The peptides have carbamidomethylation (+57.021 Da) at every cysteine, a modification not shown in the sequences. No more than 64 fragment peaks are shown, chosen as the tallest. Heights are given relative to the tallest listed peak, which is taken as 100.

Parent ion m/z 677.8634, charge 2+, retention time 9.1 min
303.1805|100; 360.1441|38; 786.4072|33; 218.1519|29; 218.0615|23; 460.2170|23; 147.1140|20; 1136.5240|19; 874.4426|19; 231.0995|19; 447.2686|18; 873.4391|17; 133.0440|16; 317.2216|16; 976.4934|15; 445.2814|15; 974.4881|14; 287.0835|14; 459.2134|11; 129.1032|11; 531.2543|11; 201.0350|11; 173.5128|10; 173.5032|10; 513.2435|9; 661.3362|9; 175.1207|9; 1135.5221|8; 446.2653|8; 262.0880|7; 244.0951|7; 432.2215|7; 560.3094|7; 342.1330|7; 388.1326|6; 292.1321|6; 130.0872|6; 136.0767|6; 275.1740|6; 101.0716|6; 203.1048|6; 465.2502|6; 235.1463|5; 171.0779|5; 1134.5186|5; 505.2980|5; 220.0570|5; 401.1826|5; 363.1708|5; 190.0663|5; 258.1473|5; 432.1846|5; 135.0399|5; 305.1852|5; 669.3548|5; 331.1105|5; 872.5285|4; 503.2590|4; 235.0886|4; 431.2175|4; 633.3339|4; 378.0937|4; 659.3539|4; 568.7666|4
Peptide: SSGNHAQAIALSAK
Confidence in the match: good, 85%
Lower-ranked matches: something unlisted - speculative, 15%
PTMs: none | Formula: C56H95N19O20 | Intensity explained: 12% | Cleavages seen: 5 of 13 | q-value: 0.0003 | Protein match: L-threo-3-hydroxyaspartate ammonia-lyase (SRY1, P36007) | Residues: 77-90 | Measured neutral mass: 1353.712 Da | Specificity: one end was not made by the enzyme
Fragment matches: {"218.15": "y2", "147.11": "y1", "129.10": "y1-H2O", "130.09": "y1-NH3", "101.07": "imm Q", "505.30": "y10++", "305.19": "y3", "669.35": "prec-NH3++", "872.53": "y9"}

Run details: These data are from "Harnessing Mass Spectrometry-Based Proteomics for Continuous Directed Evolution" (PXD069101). organism=Saccharomyces cerevisiae. Recorded for this sample: method: nano C18 LC, Orbitrap Fusion DDA, label-free. Protease used: trypsin. The method of fragmentation was HCD.